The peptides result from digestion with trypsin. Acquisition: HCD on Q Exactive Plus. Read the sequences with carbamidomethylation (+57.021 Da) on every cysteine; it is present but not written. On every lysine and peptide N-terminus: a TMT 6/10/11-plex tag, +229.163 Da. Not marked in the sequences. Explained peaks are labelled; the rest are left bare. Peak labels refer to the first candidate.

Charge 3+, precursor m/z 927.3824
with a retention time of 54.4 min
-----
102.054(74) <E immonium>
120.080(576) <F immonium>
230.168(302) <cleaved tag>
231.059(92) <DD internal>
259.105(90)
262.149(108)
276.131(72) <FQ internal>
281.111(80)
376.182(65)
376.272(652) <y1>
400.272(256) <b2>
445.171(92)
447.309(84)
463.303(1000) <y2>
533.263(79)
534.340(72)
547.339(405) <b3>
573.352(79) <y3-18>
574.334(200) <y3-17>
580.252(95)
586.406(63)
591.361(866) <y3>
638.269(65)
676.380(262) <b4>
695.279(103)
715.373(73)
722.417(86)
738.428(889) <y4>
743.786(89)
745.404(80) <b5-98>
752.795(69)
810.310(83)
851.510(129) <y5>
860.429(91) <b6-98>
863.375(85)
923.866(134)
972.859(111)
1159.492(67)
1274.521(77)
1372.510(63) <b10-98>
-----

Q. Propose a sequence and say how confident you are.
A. GLFES[+79.9663]DS[+79.9663]DDDDDDNLFQSK - 99%

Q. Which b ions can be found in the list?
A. b2, b3 and b4.

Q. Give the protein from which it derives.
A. NOC2-like nucleolar-associated transcriptional repressor (noc2l, F1QFC4), residues 663 to 681.

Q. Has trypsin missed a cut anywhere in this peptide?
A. The peptide contains none.

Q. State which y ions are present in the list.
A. y1, y2, y3, y4 and y5.